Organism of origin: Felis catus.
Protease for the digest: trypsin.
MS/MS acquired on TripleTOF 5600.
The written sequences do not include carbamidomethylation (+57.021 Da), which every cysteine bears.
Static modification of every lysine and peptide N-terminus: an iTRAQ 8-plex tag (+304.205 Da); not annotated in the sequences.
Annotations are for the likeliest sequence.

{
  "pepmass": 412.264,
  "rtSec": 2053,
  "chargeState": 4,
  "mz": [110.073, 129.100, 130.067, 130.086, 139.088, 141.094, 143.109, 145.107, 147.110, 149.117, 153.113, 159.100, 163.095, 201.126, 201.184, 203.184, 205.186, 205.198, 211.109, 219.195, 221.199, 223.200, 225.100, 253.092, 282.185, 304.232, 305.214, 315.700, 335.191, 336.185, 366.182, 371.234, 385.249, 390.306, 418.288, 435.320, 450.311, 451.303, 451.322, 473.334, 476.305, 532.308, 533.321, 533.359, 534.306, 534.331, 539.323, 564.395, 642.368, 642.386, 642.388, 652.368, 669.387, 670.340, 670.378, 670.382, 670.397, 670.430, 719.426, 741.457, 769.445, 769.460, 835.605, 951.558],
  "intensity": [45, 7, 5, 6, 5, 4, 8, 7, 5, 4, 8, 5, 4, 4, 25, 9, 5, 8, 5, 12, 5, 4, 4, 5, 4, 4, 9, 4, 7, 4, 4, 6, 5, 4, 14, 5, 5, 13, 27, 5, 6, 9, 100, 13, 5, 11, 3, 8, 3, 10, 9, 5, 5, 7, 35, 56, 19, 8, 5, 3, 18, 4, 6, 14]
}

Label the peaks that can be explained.
m/z 533.32: b2
m/z 670.38: b3
m/z 110.07: imm. H
m/z 451.32: y1
m/z 769.45: b4
m/z 951.56: b6-H2O
m/z 305.21: tag ion
m/z 642.39: a3
m/z 564.40: y2
m/z 652.37: b3-H2O
m/z 253.09: internal-DH
m/z 390.31: a1
m/z 741.46: a4

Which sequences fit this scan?
LDHVVTIIK (99%)

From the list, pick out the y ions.
y1 and y2.

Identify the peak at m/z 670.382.
mz=670.382; ion=b3; description=the first 3 residues (LDH), charge 1+